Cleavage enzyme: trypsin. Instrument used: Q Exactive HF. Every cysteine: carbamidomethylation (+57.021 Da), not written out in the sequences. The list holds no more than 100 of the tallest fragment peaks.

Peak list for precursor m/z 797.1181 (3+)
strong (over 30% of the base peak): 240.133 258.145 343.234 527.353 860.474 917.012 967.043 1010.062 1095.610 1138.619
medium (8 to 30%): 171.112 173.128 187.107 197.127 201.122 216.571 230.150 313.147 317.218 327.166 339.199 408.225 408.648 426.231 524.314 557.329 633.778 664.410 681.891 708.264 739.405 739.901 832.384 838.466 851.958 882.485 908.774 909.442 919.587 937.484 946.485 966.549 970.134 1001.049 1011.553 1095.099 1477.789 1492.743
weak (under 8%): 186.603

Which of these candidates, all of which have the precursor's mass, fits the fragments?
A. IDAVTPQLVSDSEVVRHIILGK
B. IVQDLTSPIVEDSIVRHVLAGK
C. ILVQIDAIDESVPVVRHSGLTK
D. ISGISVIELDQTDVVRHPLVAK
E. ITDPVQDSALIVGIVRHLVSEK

Option D, ISGISVIELDQTDVVRHPLVAK.

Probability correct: 99%
Ions assigned: internal-GI at 171.112; a2 at 173.128; internal-SV at 187.107; b2 at 201.122; a3 at 230.150; b3-H2O at 240.133; b3 at 258.145; y3 at 317.218; y5 at 527.353; b6 at 557.329; y6 at 664.410; y12²⁺ at 681.891; y13²⁺ at 739.405; y13²⁺ M+1 at 739.901; y15-NH3²⁺ at 851.958; y15²⁺ at 860.474; y16²⁺ at 917.012; y8 at 919.587; y17²⁺ at 966.549; y17²⁺ M+1 at 967.043; y18-H2O²⁺ at 1001.049; y18²⁺ at 1010.062; y20²⁺ at 1095.099; y20²⁺ M+1 at 1095.610; y21²⁺ at 1138.619; y13 at 1477.789